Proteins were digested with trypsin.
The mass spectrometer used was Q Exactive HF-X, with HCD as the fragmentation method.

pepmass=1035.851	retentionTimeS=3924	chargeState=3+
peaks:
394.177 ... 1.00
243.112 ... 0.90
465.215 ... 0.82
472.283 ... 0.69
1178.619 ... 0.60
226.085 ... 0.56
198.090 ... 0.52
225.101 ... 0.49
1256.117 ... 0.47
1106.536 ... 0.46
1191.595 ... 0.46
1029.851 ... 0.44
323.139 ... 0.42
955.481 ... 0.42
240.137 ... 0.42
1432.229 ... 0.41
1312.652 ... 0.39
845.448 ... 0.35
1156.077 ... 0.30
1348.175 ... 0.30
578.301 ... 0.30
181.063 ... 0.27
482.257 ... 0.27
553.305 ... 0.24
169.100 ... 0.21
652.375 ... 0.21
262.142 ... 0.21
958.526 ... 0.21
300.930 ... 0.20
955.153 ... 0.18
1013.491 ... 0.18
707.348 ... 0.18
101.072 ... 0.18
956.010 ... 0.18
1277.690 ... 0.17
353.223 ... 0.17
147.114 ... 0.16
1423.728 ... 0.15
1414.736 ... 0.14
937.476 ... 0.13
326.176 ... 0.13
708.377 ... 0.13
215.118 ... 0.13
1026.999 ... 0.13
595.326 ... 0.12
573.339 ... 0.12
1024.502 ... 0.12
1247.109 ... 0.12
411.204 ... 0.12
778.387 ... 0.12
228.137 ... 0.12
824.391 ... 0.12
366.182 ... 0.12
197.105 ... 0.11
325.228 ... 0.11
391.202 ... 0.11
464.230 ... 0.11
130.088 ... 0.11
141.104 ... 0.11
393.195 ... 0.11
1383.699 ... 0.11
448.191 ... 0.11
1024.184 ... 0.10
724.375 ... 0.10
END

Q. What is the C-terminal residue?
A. K, lysine.

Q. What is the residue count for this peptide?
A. 28 amino acid residues.

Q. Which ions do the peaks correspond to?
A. y1 = 147.114, y2 = 262.142, y4 = 472.283, y5 = 573.339, y8 = 845.448, y9 = 958.526, y11 = 1178.619, y12 = 1277.690, y13 = 1414.736, y18^2+ = 1013.491, y19^2+ = 1106.536, y20^2+ = 1156.077, y21^2+ = 1191.595, y22^2+ = 1256.117, y23^2+ = 1312.652, y24^2+ = 1348.175, y25^2+ = 1383.699, y26^2+ = 1432.229, y26^3+ = 955.153, b2 = 243.112, b4 = 411.204, b6 = 595.326, b7 = 724.375, y1-NH3 = 130.088, y22-H2O^2+ = 1247.109, y26-NH3^2+ = 1423.728, b2-H2O = 225.101, b2-NH3 = 226.085, b3-NH3 = 323.139, b4-H2O = 393.195, b4-NH3 = 394.177, b5-H2O = 464.230, b5-NH3 = 465.215, b6-NH3 = 578.301, b7-NH3 = 707.348, b8-NH3 = 778.387, a1 = 101.072, a2 = 215.118, p-H2O^3+ = 1029.851, int(PA-CO) = 141.104, int(PA) = 169.100, int(PAA) = 240.137, int(PID) = 326.176, int(PAAL) = 353.223, int(GYLG) = 391.202, int(PAALEA) = 553.305, y26^3+ M+1 = 955.481

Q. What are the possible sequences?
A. {"QNPAALEAVWDFAYDHVGYLGTNTPIDK": "99%"}